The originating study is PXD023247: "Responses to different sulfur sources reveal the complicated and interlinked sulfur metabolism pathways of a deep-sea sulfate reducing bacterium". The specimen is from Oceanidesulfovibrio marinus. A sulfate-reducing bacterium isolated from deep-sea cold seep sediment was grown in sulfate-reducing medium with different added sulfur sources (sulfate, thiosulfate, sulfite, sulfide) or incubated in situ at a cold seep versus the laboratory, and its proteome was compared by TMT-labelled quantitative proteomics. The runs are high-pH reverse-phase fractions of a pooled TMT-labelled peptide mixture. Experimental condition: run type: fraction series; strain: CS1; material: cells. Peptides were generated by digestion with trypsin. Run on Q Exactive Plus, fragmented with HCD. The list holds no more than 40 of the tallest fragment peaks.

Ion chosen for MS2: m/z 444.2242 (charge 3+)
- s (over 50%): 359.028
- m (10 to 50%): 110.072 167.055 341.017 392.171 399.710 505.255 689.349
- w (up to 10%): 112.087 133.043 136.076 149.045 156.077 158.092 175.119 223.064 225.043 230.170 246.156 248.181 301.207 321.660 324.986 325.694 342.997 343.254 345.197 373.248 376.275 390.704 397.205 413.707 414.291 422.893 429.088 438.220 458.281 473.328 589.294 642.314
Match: (+229.16)-IDM(+15.99)HDIDAR
Chance of being right: 99%
Alternatives: none in contention
Modified residues: a TMT 6/10/11-plex tag on the N-terminus and oxidation on M3 | Mass error: -3.2 ppm | Bonds covered: 5 of 8 | Stretches of unproven order: M3-H4, D5-D7
Assigned peaks: y_1 +R = 175.119; y_2 +A = 246.156; y_5 +DID = 589.294; b_1 +(+229.16)-I = 343.254; b_2 +D = 458.281; y_1-17 = 158.092; parent-64(3+) = 422.893; parent-18(3+) = 438.220; imm H = 110.072; imm R-17 = 112.087; cleaved tag = 230.170